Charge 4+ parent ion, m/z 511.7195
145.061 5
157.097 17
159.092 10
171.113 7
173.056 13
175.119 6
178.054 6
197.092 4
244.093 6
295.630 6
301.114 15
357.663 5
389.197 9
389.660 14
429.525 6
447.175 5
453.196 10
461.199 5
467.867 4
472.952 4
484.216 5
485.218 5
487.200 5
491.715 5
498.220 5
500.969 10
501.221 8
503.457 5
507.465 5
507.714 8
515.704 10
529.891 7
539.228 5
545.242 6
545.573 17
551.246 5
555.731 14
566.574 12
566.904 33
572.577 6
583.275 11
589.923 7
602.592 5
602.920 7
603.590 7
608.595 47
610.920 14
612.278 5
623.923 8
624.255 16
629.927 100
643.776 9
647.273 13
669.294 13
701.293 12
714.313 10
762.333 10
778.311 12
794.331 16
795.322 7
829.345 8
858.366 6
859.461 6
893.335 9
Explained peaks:
- y15^3, 629.927
- b1, 157.097
- b15^3 iso1, 624.255
- y12^2, 794.331
- internal-GDQ, 301.114
- y14^3, 610.920
- y6^2, 389.660
- internal-GD, 173.056
- y5, 647.273
- y11-CH4SO^2, 669.294
- y11^2, 701.293
- y6, 778.311
- y5-CH4SO, 583.275
- y3, 453.196
- y6-CH4SO, 714.313
- immonium W, 159.092
- y12-CH4SO^2, 762.333
- y8^2, 515.704
- y10^2, 643.776
- y7, 893.335
- y3-CH4SO, 389.197
- b15^3, 623.923
- y7-CH4SO, 829.345
- precursor-NH3^4 iso1, 507.714
- y12^3, 529.891
- y4^2, 295.630
- y1, 175.119
- y13^3, 572.577
- internal-DQ, 244.093
- y10^3, 429.525
- y13^2, 858.366
- y7^2, 447.175
- precursor-NH3^4, 507.465
- y6-CH4SO^2, 357.663
- internal-GD-CO, 145.061
- y11^3, 467.867
Suggested sequence: [+43.0058]-IGDQWDKQHDMGHM[+15.9949]MR
Certainty: 40%
Other contenders: [+43.0058]-IGDQWDKQHDMGHMM[+15.9949]R (40%)

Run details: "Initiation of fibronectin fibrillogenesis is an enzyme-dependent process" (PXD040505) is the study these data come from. The biological material was derived from Homo sapiens. Proteins reduced with DTT, alkylated with iodoacetamide, trypsin digested in solution or in gel; C18 desalting; reverse-phase nanoLC on a Reprosil capillary; Q Exactive Plus or HF, positive mode, top 10 or top 18 HCD; MaxQuant or Andromeda search with lysine oxidation as a variable modification. Peptides were produced with trypsin as the protease. Tandem mass spectra were obtained by HCD.